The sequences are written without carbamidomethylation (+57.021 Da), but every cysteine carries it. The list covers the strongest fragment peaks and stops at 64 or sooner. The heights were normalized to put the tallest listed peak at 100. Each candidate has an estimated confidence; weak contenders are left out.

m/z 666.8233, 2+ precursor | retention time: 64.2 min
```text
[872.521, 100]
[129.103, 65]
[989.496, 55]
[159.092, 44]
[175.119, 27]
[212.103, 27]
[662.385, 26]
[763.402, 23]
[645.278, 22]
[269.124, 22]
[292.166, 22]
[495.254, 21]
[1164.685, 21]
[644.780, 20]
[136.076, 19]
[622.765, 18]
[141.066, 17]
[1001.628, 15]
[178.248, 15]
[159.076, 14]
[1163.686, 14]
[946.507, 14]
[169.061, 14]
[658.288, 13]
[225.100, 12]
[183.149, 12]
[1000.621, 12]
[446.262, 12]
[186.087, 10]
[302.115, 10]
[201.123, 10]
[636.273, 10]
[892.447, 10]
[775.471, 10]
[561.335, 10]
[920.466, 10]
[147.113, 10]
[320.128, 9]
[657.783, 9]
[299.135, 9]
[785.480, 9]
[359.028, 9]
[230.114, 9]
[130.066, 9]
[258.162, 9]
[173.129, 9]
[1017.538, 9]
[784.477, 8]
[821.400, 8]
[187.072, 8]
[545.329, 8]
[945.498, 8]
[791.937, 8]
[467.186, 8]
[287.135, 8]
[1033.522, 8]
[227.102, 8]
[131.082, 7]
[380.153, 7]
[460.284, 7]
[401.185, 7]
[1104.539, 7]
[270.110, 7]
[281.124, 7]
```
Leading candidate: GTANPESMVDALK
ID confidence: 90%
PTMs: none
Formula: C55H93N15O21S
Share of listed intensity explained: 31%
Cleavages seen: 8 of 12
Measured neutral mass: 1331.632 Da
Order taken from the database: G1-T2, S7-M8, D10-L12
Annotation: y1 +K (147.113); y4 +DAL (446.262); y5 +V (545.329); y7 +SM (763.402); y8 +E (892.447); y9 +P (989.496); y9++ (495.254); b2 +GT (159.076); b3 +A (230.114); y1-H2O (129.103); b2-H2O (141.066); b3-H2O (212.103); a2 (131.082); int TAN-H2O (269.124); int TAN (287.135)

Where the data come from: Taxonomy: Moorella thermoacetica ATCC 39073. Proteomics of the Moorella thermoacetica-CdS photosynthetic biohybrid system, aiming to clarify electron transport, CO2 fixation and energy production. Experimental condition: strain: ATCC 39073. Cleavage enzyme: trypsin. The mass spectrometer used was Orbitrap Fusion Lumos, with HCD as the fragmentation method.